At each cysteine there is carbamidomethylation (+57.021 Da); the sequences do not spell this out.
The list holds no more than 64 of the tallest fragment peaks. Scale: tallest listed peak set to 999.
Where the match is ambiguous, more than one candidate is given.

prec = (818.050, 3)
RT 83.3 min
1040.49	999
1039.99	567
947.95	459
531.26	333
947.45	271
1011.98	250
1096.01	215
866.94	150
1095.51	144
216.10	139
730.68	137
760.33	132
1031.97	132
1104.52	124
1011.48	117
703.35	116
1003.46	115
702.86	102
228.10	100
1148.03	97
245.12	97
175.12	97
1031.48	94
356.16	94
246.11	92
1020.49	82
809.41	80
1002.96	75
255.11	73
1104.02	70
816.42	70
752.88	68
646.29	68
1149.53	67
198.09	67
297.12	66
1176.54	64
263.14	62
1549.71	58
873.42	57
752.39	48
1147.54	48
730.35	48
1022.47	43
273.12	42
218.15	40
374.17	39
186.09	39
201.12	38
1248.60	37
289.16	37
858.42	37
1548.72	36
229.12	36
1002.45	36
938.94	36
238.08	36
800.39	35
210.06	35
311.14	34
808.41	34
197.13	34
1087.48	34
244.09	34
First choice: TGSQGQ[Deamidated]CTQVRVEFINDQNNR
Estimated confidence: fairly high
Lower-ranked matches: TGSQGQCTQ[Deamidated]VRVEFINDQNNR, very low
The fragments leave the site open.
Chemical formula: C98H158N34O38S; Calculated monoisotopic mass: 2451.1197 Da; Intensity explained: 69%; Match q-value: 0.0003; Protein: Small ribosomal subunit protein eS28 (rps-28, Q95Y04); Taxon: Caenorhabditis elegans; Precursor neutral mass: 2451.128 Da; Stretches of unproven order: T1-G2, Q6-C7, Q18-N19
Marked peaks (first sequence): y(1) 175.12; y(2) 289.16; y(4) 531.26; y(5) 646.29; y(6) 760.33; y(7) 873.42; y(8) 1020.49; y(9) 1149.53; y(10) 1248.60; y(11)^2 702.86; y(12)^2 752.39; y(13)^2 816.42; y(14)^2 866.94; y(16)^2 1011.48; y(17)^2 1039.99; y(18)^2 1104.02; y(19)^2 1147.54; b(3) 246.11; b(4) 374.17; y(8)-NH3 1003.46; y(14)-NH3^2 858.42; y(16)-NH3^2 1002.96; y(17)-NH3^2 1031.48; b(3)-H2O 228.10; b(4)-H2O 356.16; int QG 186.09; int SQ-H2O 198.09; int VE-CO 201.12; int SQ 216.10; int VE 229.12; int DQ 244.09; int GSQ-H2O 255.11; int GSQ 273.12; y(11)^2 iso1 703.35; y(12)^2 iso1 752.88; y(16)^2 iso1 1011.98; y(17)-NH3^2 iso1 1031.97; y(17)^2 iso1 1040.49; y(18)^2 iso1 1104.52

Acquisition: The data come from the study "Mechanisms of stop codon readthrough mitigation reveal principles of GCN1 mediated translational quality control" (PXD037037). The study covers Caenorhabditis elegans and Homo sapiens. The study examines how metazoan cells clear proteins made by stop codon readthrough into the 3′UTR, involving the BAG6 chaperone complex and the ribosome collision sensor GCN1. Proteomics covers affinity pull-downs (GFP-Trap interactome and mRNA pull-down of a YFP reporter) from C. elegans and samples from human HEK293 cells. Protein digestion was performed with trypsin. Instrument: Q Exactive HF, HCD.